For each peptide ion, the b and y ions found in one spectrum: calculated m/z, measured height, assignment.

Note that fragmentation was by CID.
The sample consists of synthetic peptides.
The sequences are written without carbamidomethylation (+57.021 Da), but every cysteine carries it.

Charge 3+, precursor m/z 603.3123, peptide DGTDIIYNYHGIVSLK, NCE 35
-----
173.0557 (1) b2
174.1181 (1) y3^2
260.1969 (1) y2
274.1034 (4) b3
280.1943 (1) y5^2
347.2289 (3) y3
377.2345 (4) y7^2
389.1303 (19) b4
446.2973 (2) y4
458.7662 (7) y8^2
502.2144 (30) b5
559.3813 (11) y5
596.7671 (1) b10^2
597.3193 (23) y10^2
615.2985 (9) b6
616.4028 (11) y6
625.2778 (1) b11^2
653.8613 (100) y11^2
681.8199 (1) b12^2
753.4617 (7) y7
778.3618 (17) b7
818.4407 (18) y14^2
831.4121 (2) b15^2
892.4047 (1) b8
916.5251 (4) y8
1030.5680 (2) y9
1055.4680 (1) b9
1193.6313 (1) y10
1306.7155 (1) y11
-----

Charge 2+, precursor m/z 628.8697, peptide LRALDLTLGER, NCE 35
-----
270.1924 (11) b2
285.1739 (1) b5^2
288.1610 (1) y5^2
304.1616 (1) y2
341.2296 (3) b3
361.1830 (2) y3
402.2165 (4) y7^2
454.3136 (5) b4
474.2671 (4) y4
494.2771 (2) y9^2
541.8138 (5) b10^2
569.3406 (89) b5
572.3276 (7) y10^2
575.3148 (11) y5
682.4246 (6) b6
688.3988 (100) y6
783.4723 (6) b7
803.4258 (15) y7
896.5564 (8) b8
916.5098 (11) y8
953.5778 (9) b9
987.5469 (19) y9
1082.6205 (16) b10
-----

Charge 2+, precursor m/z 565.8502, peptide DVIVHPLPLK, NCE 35
-----
215.1026 (27) b2
260.1969 (4) y2
282.6606 (1) b5^2
284.1969 (1) y5^2
328.1867 (52) b3
331.1870 (1) b6^2
352.7263 (24) y6^2
357.2496 (73) y3
387.7291 (1) b7^2
402.2605 (17) y7^2
427.2551 (19) b4
436.2554 (2) b8^2
458.8026 (95) y8^2
470.3337 (10) y4
492.7975 (1) b9^2
508.3368 (23) y9^2
567.3865 (2) y5
661.3668 (2) b6
704.4454 (100) y6
774.4509 (38) b7
803.5138 (73) y7
871.5036 (2) b8
916.5978 (31) y8
984.5877 (22) b9
1015.6663 (1) y9
-----

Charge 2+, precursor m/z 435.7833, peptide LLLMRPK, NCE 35
-----
147.1128 (1) y1
227.1754 (26) b2
244.1656 (2) y2
266.1572 (1) y4^2
314.2042 (1) b5^2
322.6992 (22) y5^2
340.2595 (5) b3
362.7306 (1) b6^2
379.2413 (15) y6^2
400.2667 (7) y3
471.3000 (1) b4
531.3072 (28) y4
627.4011 (6) b5
644.3912 (100) y5
724.4539 (1) b6
757.4753 (6) y6
-----

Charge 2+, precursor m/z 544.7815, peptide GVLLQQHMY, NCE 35
-----
157.0972 (1) b2
182.0812 (15) y1
270.1812 (35) b3
313.1216 (5) y2
353.6525 (1) y5^2
383.2653 (26) b4
388.7243 (4) b7^2
410.1945 (5) y6^2
450.1806 (15) y3
454.2446 (22) b8^2
466.7366 (100) y7^2
511.3239 (16) b5
516.2708 (5) y8^2
578.2391 (28) y4
639.3824 (8) b6
706.2977 (48) y5
776.4413 (7) b7
819.3818 (39) y6
907.4818 (14) b8
932.4658 (19) y7
-----